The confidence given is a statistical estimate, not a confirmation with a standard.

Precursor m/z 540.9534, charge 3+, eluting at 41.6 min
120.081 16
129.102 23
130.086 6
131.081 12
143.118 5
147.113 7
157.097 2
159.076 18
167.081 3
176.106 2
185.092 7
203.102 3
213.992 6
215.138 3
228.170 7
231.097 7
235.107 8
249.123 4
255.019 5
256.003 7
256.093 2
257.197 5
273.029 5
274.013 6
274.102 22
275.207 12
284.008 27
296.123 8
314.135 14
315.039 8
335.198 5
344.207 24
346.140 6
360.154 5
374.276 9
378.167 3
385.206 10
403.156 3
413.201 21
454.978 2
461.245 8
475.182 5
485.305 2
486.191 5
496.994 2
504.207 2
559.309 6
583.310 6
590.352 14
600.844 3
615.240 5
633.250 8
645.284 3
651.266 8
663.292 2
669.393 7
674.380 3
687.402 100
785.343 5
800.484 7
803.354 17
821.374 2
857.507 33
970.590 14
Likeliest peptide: TGDFTELGLPSEVKK (99%)
Theoretical neutral mass: 1619.8407 Da
Matched intensity: 76%
Peak annotations: y6 at 687.402 | y8 at 857.507 | y6(2+) at 344.207 | y1-H2O at 129.102 | b3 at 274.102 | internal PSEV at 413.201 | b2 at 159.076 | b8-H2O at 803.354 | immonium F at 120.081 | internal PSE at 314.135 | y5 at 590.352 | y9 at 970.590 | a2 at 131.081 | y2 at 275.207 | y3 at 374.276 | b6 at 651.266 | b6-H2O at 633.250 | internal PSE-H2O at 296.123 | internal VK at 228.170 | internal PS at 185.092 | internal TE at 231.097 | y7 at 800.484 | y1 at 147.113 | y6-H2O at 669.393 | y1-NH3 at 130.086 | y6-H2O(2+) at 335.198 | y2-H2O at 257.197 | internal FTE-H2O at 360.154 | internal FT at 249.123 | y12(2+) at 674.380 | b4-H2O at 403.156 | internal PS-H2O at 167.081 | internal FTE at 378.167 | internal TE-CO at 203.102 | y11(2+) at 600.844 | y4-H2O at 485.305 | b8 at 821.374 | internal PS-CO at 157.097 | b5-H2O at 504.207 | b3-H2O at 256.093

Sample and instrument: The sample comes from Homo sapiens. Which fragmentation method? HCD.